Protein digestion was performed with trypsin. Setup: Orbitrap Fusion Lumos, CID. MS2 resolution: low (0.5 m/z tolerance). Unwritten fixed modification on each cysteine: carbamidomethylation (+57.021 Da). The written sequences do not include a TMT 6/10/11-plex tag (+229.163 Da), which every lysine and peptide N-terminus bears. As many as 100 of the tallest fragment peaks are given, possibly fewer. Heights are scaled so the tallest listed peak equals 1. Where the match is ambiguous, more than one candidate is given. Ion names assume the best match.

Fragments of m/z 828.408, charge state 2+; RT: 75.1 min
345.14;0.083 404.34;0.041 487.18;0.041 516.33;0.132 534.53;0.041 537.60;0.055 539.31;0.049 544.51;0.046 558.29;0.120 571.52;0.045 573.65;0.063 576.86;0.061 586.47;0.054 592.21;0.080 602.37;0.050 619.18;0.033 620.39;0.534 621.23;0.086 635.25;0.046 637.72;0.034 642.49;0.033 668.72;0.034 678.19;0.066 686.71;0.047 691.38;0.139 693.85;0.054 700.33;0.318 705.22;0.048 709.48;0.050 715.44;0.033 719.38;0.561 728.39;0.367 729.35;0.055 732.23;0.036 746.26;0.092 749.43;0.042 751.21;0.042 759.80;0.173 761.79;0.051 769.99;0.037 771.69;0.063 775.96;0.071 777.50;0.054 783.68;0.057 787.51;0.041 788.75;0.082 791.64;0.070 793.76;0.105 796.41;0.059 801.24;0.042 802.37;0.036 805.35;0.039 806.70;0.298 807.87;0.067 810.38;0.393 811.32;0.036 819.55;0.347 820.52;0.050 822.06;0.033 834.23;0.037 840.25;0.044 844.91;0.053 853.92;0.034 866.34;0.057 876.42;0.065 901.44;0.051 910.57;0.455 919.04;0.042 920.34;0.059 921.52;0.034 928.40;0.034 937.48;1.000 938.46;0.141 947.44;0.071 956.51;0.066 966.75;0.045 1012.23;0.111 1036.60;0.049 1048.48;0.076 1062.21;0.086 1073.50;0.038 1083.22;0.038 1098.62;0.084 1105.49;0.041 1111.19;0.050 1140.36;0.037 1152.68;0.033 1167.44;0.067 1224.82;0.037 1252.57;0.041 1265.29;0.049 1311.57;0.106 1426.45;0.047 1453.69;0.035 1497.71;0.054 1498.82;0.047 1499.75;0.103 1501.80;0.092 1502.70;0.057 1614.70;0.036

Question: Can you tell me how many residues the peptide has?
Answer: 13 residues.

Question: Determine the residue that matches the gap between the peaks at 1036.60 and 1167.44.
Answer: Taking the difference yields 130.84, in agreement with methionine (M), residue mass 131.04.

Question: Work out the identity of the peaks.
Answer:
* 709.48 = y6
* 937.48 = y8
* 1036.60 = y9
* 1167.44 = y10
* 1311.57 = y12
* 345.14 = b1
* 620.39 = b4
* 719.38 = b5
* 947.44 = b7
* 1048.48 = b8
* 1105.49 = b9
* 1252.57 = b10
* 602.37 = b4-H2O
* 592.21 = a4
* 691.38 = a5 or y6-H2O
* 819.55 = p-H2O^2+
* 621.23 = b4 13C
* 938.46 = y8 13C

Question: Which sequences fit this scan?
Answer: DSGMVPMTGFTQR
How sure: 0.99